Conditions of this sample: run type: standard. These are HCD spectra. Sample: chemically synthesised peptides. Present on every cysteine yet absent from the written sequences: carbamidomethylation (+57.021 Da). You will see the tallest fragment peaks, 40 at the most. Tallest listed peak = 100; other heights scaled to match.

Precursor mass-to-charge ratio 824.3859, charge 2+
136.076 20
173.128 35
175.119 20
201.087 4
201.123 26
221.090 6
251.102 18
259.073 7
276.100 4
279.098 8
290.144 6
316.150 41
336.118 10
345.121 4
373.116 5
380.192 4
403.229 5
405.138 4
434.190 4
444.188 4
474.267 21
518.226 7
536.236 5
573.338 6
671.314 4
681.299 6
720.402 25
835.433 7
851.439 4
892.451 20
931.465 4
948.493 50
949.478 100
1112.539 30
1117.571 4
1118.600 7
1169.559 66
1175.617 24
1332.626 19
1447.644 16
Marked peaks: {"y1": 175.119, "y2": 290.144, "y3": 403.229, "y4": 474.267, "y5": 573.338, "y6": 720.402, "y7": 835.433, "y8": 892.451, "y9": 949.478, "y10": 1112.539, "y11": 1169.559, "y12": 1332.626, "y13": 1447.644, "b2": 201.123, "b3": 316.150, "b5": 536.236, "y9-H2O": 931.465, "b5-H2O": 518.226, "a2": 173.128, "int. YG": 221.090, "int. DY-CO": 251.102, "int. DY": 279.098, "int. DYG": 336.118, "immonium Y": 136.076}
Best candidate: SLDYGYGGDFVALDR
Confidence: 99%
PTMs: none
Molecular formula: C74H106N18O25
Intensity explained: 79%
Cleavages seen: 13 of 14
Precursor neutral mass: 1646.757 Da